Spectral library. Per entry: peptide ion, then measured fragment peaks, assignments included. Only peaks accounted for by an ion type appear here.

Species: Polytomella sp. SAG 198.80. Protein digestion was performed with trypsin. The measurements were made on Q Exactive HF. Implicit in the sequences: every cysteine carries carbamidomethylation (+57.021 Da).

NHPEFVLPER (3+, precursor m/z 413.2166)
110.072 2.6 "imm(H)"
120.081 8.0 "imm(F)"
158.092 3.0 "y1-17"
175.119 24.2 "y1"
252.109 27.5 "b2"
287.137 2.7 "y2-17"
304.162 4.8 "y2"
310.214 2.5 "int. VLP"
349.161 2.5 "b3"
374.171 15.0 "int. PEF"
384.188 8.3 "y3-17"
401.215 100.0 "y3"
445.246 2.9 "y7^2"
461.181 5.9 "b4-17"
473.243 6.0 "int. PEFV"
478.206 22.9 "b4"
514.300 44.9 "y4"
625.273 74.7 "b5"
696.343 20.4 "a6"
724.335 35.7 "b6"
Estimated probability: 99%

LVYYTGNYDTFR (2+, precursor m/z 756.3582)
136.075 6.6 "imm(Y)"
175.118 1.5 "y1"
185.164 7.5 "a2"
213.158 6.4 "b2"
299.137 7.2 "int. YY-28"
327.131 1.6 "int. YY"
376.222 2.2 "b3"
423.233 11.8 "y3"
521.232 1.3 "y4-17"
538.257 4.9 "y4"
559.743 1.9 "y9-18^2"
701.320 5.6 "y5"
798.337 2.5 "y6-17"
815.359 9.2 "y6"
855.353 3.3 "y7-17"
872.384 48.6 "y7"
973.430 97.5 "y8"
1136.494 76.8 "y9"
1281.537 9.5 "y10-18"
1299.555 100.0 "y10"
Estimated probability: 99%

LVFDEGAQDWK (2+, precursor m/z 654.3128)
102.055 1.3 "imm(E)"
120.080 13.8 "imm(F)"
129.065 1.5 "int. GA"
129.101 11.5 "y1-18"
130.086 4.1 "y1-17"
147.112 8.8 "y1"
159.090 4.3 "imm(W)"
185.164 28.1 "a2"
213.158 13.6 "b2"
235.106 3.1 "int. FD-28"
263.100 6.0 "int. FD"
316.166 2.6 "y2-17"
333.190 22.7 "y2"
373.132 3.8 "int. DEGA"
392.145 3.1 "int. FDE"
448.216 10.4 "y3"
559.248 7.8 "y4-17"
576.272 7.7 "y4"
704.330 48.2 "y6"
833.377 47.4 "y7"
948.397 71.2 "y8"
1095.464 100.0 "y9"
Estimated probability: 99%

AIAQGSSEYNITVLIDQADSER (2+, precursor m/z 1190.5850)
157.133 1.0 "a2"
175.119 1.3 "y1"
185.128 1.4 "b2"
200.102 1.1 "int. AQ"
384.218 1.0 "b4"
391.194 8.0 "y3"
506.219 2.7 "y4"
577.252 3.4 "y5"
687.294 5.6 "y6-18"
705.313 25.7 "y6"
820.338 39.6 "y7"
933.421 29.5 "y8"
1021.453 3.6 "b10"
1046.508 75.3 "y9"
1134.542 6.3 "b11"
1145.579 27.2 "y10"
1246.623 100.0 "y11"
1359.693 27.1 "y12"
1473.749 60.0 "y13"
1636.807 41.4 "y14"
1852.864 27.4 "y16"
1996.920 26.7 "y18"
Estimated probability: 99%